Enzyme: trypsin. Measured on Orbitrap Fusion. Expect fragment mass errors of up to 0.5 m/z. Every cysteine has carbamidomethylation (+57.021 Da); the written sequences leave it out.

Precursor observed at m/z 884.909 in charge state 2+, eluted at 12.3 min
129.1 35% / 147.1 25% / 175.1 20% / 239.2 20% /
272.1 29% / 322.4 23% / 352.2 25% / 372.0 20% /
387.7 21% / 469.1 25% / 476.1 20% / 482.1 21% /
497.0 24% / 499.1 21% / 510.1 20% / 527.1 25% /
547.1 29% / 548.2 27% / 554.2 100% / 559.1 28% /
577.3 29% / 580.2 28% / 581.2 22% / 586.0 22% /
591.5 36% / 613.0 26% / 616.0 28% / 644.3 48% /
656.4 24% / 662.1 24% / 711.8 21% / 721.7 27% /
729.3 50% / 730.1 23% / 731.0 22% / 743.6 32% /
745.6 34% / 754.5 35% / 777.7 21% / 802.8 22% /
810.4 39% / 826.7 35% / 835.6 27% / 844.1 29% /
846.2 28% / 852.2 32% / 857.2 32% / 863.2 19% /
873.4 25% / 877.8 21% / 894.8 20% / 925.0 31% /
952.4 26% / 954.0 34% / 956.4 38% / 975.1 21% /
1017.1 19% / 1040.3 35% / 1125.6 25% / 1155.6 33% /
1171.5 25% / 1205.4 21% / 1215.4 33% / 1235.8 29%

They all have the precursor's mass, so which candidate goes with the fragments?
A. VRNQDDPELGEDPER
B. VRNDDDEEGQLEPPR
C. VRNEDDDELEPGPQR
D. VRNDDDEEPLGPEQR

Answer: C
Matches among the b and y ions: 4 for A, 6 for B, 11 for C and 5 for D.

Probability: 0.99
Interpreted peaks:
mz,ion
175.1,y1 +R
554.2,y5
1040.3,y9
1155.6,y10 +D
499.1,b4
729.3,b6 +DD
844.1,b7 +D
1215.4,b10 +ELE
239.2,b2-NH3
352.2,b3-H2O
482.1,b4-NH3
586.0,a5
730.1,b6+i